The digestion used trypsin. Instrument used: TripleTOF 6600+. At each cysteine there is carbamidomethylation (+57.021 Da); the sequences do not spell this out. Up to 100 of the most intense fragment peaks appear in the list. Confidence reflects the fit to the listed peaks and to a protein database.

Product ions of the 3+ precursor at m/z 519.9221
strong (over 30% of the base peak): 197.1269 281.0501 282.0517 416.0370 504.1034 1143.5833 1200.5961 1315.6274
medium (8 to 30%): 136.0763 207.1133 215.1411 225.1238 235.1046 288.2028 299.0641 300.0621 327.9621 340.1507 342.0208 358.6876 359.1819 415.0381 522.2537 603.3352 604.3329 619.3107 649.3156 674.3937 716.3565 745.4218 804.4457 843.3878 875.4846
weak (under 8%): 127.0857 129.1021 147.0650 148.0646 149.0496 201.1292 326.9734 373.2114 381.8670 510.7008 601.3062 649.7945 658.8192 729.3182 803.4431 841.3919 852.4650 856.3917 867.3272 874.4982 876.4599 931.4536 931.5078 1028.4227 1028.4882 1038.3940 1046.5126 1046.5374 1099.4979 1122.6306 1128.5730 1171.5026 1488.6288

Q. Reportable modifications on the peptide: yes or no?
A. No, nothing to report.

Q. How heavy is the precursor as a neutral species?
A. Result 1556.744 Da; calc: (m/z − 1.00728) × 3.

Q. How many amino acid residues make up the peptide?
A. 13 residues.

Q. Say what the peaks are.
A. {"288.2028": "y2 +LR", "674.3937": "y5 +EKE", "745.4218": "y6 +A", "373.2114": "y6 2+", "931.5078": "y7 +W", "1046.5374": "y8 +D", "1143.5833": "y9 +P", "1200.5961": "y10 +G", "1315.6274": "y11 +D", "649.3156": "y11-H2O 2+", "649.7945": "y11-NH3 2+", "225.1238": "b2-H2O", "340.1507": "b3-H2O", "215.1411": "a2"}

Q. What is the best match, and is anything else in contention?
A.
1) ELDGPDWAEKELR, 0.99

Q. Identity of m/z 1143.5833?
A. What appears at m/z 1143.5833 is y9, namely the last 9 residues (PDWAEKELR), charge 1+.

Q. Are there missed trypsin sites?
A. Yes, 1; the enzyme did not cut after K10.